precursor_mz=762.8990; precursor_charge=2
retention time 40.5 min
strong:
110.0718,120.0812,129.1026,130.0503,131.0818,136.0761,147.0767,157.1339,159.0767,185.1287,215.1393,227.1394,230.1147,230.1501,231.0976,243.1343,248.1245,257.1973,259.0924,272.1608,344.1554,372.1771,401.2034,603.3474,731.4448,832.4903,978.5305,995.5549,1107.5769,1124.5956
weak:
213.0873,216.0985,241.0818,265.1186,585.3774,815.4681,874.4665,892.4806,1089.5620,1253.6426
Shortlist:
1) SALEEYTKKLNTQ (very high, 99%)
Calculated mass: 1523.7831 Da
Error: +0.2 ppm
Intensity explained: 77%
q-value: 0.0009
Source protein: Apolipoprotein A-I (APOA1, P02647)
Observed mass: 1523.783 Da
Order taken from the database: S1-A2, K9-N11
Identified fragments: 147.0767: y1, 248.1245: y2, 603.3474: y5, 731.4448: y6, 832.4903: y7, 995.5549: y8, 1124.5956: y9, 1253.6426: y10, 159.0767: b2, 272.1608: b3, 401.2034: b4, 130.0503: y1-NH3, 230.1147: y2-H2O, 231.0976: y2-NH3, 344.1554: y3-H2O, 815.4681: y7-NH3, 978.5305: y8-NH3, 1107.5769: y9-NH3, 131.0818: a2, 157.1339: AL-CO internal, 185.1287: AL internal, 215.1393: LE-CO internal, 216.0985: NT internal, 230.1501: TK internal, 241.0818: EE-H2O internal, 243.1343: LE internal, 257.1973: KK internal, 259.0924: EE internal, 265.1186: YT internal, 372.1771: LEE internal, 136.0761: immonium Y

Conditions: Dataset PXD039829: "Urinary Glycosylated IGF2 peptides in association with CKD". Sampled organism(s): Homo sapiens. The sample: material: urine; method: CE-MS/MS, Orbitrap Velos, positive mode, HCD. No protease digestion was performed before the peptides were measured.